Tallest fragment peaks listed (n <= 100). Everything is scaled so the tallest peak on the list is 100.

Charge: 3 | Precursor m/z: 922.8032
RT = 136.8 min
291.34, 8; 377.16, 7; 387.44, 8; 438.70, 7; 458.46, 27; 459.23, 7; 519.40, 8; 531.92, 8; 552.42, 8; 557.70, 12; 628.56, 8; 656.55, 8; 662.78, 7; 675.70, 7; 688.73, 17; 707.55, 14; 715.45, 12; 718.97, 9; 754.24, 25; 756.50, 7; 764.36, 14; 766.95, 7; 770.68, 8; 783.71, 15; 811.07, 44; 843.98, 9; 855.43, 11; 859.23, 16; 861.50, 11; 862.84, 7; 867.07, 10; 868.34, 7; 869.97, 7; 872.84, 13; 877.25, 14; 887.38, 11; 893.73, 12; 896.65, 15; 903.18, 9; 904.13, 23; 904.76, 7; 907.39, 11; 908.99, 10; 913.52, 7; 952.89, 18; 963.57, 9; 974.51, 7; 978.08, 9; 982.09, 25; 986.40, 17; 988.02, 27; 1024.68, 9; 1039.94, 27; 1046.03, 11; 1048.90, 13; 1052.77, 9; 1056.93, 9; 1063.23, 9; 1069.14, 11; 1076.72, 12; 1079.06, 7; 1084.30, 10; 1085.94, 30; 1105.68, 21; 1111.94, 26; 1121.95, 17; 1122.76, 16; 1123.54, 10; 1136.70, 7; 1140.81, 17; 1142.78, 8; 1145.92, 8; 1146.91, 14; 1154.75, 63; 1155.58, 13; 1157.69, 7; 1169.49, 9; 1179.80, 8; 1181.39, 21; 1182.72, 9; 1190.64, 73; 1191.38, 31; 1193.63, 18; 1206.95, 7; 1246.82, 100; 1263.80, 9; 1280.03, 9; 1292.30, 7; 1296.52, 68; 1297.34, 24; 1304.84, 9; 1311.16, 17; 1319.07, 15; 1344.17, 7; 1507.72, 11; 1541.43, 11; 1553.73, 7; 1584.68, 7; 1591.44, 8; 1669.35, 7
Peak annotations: 387.44 [y3]; 458.46 [y4]; 557.70 [y5]; 688.73 [y6]; 715.45 [b7]; 718.97 [b14 2+]; 811.07 [b16 2+]; 986.40 [b10]; 1105.68 [b21 2+]; 1111.94 [y21 2+]; 1154.75 [b22 2+]; 1182.72 [y23 2+]; 1190.64 [b23 2+]; 1246.82 [y24 2+ or b24 2+]; 1296.52 [b25 2+ or y25-NH3 2+]; 1304.84 [y25 2+]; 1507.72 [b15]
Interpretation: (carb)-DDEAAAVALSSLIHALDDLDMVAIVR
How sure: more likely than not, 70%
Neutral mass: 2765.388 Da

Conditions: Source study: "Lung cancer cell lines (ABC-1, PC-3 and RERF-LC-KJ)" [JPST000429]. Sampled organism(s): Homo sapiens. Sample conditions: strain: PC-3; material: cells; health: lung adenocarcinoma. The proteins underwent trypsin digestion. The mass spectrometer used was LTQ Orbitrap, with CID as the fragmentation method. The fragment scans are low resolution (about ±0.5 m/z).